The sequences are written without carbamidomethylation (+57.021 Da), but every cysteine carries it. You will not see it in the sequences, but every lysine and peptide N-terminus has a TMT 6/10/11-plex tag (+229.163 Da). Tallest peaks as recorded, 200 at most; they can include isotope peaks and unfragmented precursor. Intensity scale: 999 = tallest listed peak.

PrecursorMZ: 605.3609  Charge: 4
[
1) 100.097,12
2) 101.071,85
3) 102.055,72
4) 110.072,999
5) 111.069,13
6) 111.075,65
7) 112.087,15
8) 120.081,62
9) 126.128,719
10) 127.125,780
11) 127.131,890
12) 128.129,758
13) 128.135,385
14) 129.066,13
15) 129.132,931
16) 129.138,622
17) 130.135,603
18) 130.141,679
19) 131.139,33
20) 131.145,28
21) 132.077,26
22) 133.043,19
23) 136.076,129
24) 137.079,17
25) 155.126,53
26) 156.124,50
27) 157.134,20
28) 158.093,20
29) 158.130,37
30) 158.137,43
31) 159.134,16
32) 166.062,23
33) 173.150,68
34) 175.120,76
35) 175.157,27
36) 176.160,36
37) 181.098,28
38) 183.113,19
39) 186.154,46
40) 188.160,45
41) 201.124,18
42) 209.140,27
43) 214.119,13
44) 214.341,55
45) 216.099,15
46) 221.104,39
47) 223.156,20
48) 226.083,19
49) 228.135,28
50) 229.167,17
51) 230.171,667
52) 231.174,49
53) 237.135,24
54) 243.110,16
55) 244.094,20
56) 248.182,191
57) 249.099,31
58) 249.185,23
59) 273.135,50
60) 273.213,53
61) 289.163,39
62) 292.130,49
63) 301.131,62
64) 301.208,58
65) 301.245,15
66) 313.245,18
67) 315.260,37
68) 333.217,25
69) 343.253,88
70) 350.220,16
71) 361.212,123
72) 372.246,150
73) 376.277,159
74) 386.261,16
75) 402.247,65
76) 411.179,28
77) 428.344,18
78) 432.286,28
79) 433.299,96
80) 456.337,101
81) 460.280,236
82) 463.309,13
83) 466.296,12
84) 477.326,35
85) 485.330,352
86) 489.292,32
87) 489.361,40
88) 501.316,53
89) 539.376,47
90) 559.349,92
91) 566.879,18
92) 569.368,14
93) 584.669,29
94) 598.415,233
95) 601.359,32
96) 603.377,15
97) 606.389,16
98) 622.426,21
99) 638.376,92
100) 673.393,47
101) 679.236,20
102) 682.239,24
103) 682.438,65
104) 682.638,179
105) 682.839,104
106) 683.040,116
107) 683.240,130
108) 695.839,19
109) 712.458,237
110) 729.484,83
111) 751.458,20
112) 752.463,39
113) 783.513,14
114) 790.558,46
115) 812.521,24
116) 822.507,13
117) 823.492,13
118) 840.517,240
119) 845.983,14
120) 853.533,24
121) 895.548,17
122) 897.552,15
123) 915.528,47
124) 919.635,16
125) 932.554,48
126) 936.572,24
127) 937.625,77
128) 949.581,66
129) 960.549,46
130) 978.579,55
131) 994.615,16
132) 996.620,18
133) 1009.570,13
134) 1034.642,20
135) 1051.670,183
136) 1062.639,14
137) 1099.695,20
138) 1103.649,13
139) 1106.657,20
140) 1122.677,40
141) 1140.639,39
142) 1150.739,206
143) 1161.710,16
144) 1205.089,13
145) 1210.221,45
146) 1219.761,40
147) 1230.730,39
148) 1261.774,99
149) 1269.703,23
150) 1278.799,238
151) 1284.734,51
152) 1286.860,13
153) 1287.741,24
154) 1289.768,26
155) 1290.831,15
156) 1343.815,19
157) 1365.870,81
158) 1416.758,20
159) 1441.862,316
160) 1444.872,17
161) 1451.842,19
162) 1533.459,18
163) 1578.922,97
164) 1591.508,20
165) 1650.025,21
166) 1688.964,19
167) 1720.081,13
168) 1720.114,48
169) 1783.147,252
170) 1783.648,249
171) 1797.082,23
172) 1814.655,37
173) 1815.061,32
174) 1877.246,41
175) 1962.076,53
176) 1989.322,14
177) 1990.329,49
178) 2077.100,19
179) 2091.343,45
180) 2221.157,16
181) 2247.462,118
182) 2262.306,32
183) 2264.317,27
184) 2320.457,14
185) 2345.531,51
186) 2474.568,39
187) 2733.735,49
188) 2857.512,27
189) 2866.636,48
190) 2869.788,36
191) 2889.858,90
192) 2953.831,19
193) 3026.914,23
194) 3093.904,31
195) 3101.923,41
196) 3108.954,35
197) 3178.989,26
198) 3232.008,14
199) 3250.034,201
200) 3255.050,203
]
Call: AALLNQHYQVNFKGK 99%
PTMs: only the fixed ones
Formula: C103[13C]12H183N26[15N]3O27
Theoretical neutral mass: 2417.4152 Da
Mass error: -0.3 ppm
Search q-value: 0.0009
Protein match: Bifunctional glutamate/proline--tRNA ligase (EPRS1, P07814)
Protein positions: 217-231
Organism: Homo sapiens
Precursor neutral mass: 2417.414 Da
Residues whose order the peaks leave open: none
Ion assignments:
immonium Q	101.07
immonium H	110.07
immonium H 13C	111.08
immonium F	120.08
tag reporter	126.13
tag reporter	127.13
tag reporter	127.13
tag reporter	128.13
tag reporter	128.14
tag reporter	129.13
tag reporter	129.14
tag reporter	130.14
tag reporter	130.14
tag reporter	131.14
tag reporter	131.15
immonium Y	136.08
immonium Y 13C	137.08
int VN	214.12
int LN	228.14
intact tag	230.17
intact tag 13C	231.17
int NQ	243.11
int HY-CO	273.14
a1	273.21
int YQ	292.13
int HY	301.13
b1	301.21
b2	372.25
y1	376.28
y2	433.30
b3	485.33
b7^2	489.29
b4	598.42
b5	712.46
y3	790.56
a6	812.52
b6-H2O	822.51
b6-NH3	823.49
b6	840.52
y4	937.63
b7-NH3	960.55
y5-NH3	1034.64
y5	1051.67
b8	1140.64
y6	1150.74
y7-NH3	1261.77
y7	1278.80
y8	1441.86
y9	1578.92

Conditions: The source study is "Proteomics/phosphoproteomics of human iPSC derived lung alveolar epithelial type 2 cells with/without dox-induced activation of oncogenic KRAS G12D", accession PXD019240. The sample was taken from Homo sapiens. Sample conditions: strain: iPSC line with NKX2-1 GFP and SFTPC tdTomato reporters; material: iPSC-derived alveolar epithelial type 2 cells; genotype: doxycycline-inducible KRAS G12D in AAVS1; extract: whole proteome; tmt mix: doxycycline vs vehicle. Digestion enzyme: trypsin. Measurements were performed with Q Exactive HF-X as the instrument. These are deconvoluted peaks, so an ion of higher charge, the precursor included, can appear at its 1+ m/z.